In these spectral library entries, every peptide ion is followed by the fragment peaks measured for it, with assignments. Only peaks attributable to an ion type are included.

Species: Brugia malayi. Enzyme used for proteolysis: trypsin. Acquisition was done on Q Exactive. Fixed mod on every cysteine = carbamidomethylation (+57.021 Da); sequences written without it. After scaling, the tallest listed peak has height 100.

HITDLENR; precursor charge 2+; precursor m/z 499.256
102.055 5 immonium E
110.071 100 immonium H
112.087 3 immonium R-NH3
158.092 6 y1-NH3
175.118 17 y1
187.143 9 internal-IT-CO
189.086 1 internal-TD-CO
215.138 4 internal-IT
217.081 3 internal-TD
223.154 50 a2
243.133 3 internal-LE
251.149 26 b2
272.134 6 y2-NH3
289.160 12 y2
312.154 2 internal-ITD-H2O
330.164 3 internal-ITD
352.196 1 b3
467.223 2 b4
490.250 4 prec-H2O 2+
514.259 2 y4-NH3
531.286 16 y4
646.312 5 y5
747.359 44 y6
842.432 1 y7-H2O
860.443 17 y7
Reliability: secure

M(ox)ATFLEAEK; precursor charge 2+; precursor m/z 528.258
102.055 38 immonium E
120.080 100 immonium F
129.102 74 y1-H2O
130.086 37 y1-NH3
147.112 53 y1
155.081 41 b2-CH4SO
173.092 16 internal-AT
183.076 9 internal-EA-H2O
191.084 71 a2
201.087 11 internal-EA
215.138 12 internal-LE-CO
219.079 70 b2
221.127 23 internal-TF-CO
233.164 17 internal-FL-CO
243.133 15 internal-LE
249.123 12 internal-TF
256.128 9 b3-CH4SO
258.144 29 y2-H2O
261.158 10 internal-FL
276.154 21 y2
302.115 7 b3-H2O
302.148 10 internal-ATF-H2O
314.170 11 internal-LEA
320.125 10 b3
320.158 6 internal-ATF
347.190 37 y3
390.203 7 internal-FLE
458.223 10 y4-H2O
476.234 25 y4
496.256 83 prec-CH4SO 2+
516.281 7 b5-CH4SO
519.251 47 prec-H2O 2+
589.317 34 y5
736.383 41 y6
819.417 17 y7-H2O
837.432 63 y7
908.467 16 y8
Reliability: secure

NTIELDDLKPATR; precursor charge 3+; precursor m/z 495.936
102.055 18 immonium E
158.092 17 y1-NH3
175.118 42 y1
188.102 28 a2
198.087 14 b2-H2O
216.097 27 b2
222.631 6 y4 2+
259.139 5 y2-NH3
270.143 7 internal-PAT
311.169 13 b3-H2O
329.180 6 b3
344.143 11 internal-LDD
347.202 7 y3
400.732 6 y7 2+
427.227 9 y4-NH3
444.254 100 y4
458.248 8 y8 2+
489.929 22 prec-H2O 3+
514.788 23 y9 2+
570.302 13 b10 2+
572.349 22 y5
579.308 41 y10 2+
635.850 50 y11 2+
685.431 15 y6
800.457 11 y7
915.487 12 y8
1028.570 8 y9
Reliability: secure

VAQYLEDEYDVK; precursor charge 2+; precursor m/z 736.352
101.071 100 immonium Q
102.055 14 immonium E
129.102 29 y1-H2O
130.086 31 y1-NH3
136.076 75 immonium Y
143.118 45 a2
147.113 56 y1
171.113 53 b2
172.108 8 internal-AQ-CO
200.103 31 internal-AQ
215.139 10 internal-LE-CO
217.082 11 internal-ED-CO
227.066 12 internal-ED-H2O
243.134 8 internal-LE
245.077 25 internal-ED
246.180 30 y2
249.160 18 internal-YL-CO
264.134 17 internal-QY-CO
277.155 17 internal-YL
292.129 16 internal-QY
299.171 63 b3
361.208 27 y3
363.166 6 internal-AQY
374.119 14 internal-EDE
390.130 12 internal-DEY-H2O
408.139 11 internal-DEY
462.233 10 b4
523.167 7 internal-DEYD
524.271 14 y4
575.321 9 b5
642.294 41 y10-H2O 2+
651.299 19 y10 2+
653.315 18 y5
768.342 33 y6
879.369 10 y7-H2O
897.381 62 y7
1010.470 53 y8
1173.532 69 y9
1301.582 16 y10
Reliability: secure

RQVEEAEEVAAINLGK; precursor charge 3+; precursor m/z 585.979
101.071 16 immonium Q
102.055 80 immonium E
112.087 5 immonium R-NH3
129.102 40 y1-H2O
130.086 8 y1-NH3
143.117 9 internal-VA-CO
147.112 14 y1
157.133 7 internal-AI-CO
171.112 11 internal-VA
185.128 7 internal-AI
186.123 5 y2-H2O
200.139 9 internal-QV-CO
201.086 11 internal-EA
201.122 11 internal-VE-CO
204.134 24 y2
211.107 8 internal-VE-H2O
228.133 24 internal-QV
229.117 7 internal-VE
231.097 11 internal-EE-CO
241.081 13 internal-EE-H2O
242.149 6 internal-VAA
257.141 4 b4 2+
259.092 15 internal-EE
299.170 10 internal-AIN
312.118 4 internal-EEA-H2O
317.217 17 y3
330.128 5 internal-EEA
357.181 5 b6 2+
370.208 9 internal-AAIN
384.233 9 b3
393.246 5 y8 2+
414.232 8 y4-NH3
421.701 12 b7 2+
431.260 23 y4
486.223 27 b8 2+
513.276 26 b4
535.757 15 b9 2+
544.343 27 y5
571.277 15 b10 2+
614.324 11 a5
615.380 50 y6
642.318 47 b5
685.358 11 a6
686.416 78 y7
713.355 42 b6
785.485 17 y8
814.401 19 a7
842.398 56 b7
914.525 14 y9
943.444 22 a8
971.439 100 b8
1070.504 5 b9
Reliability: secure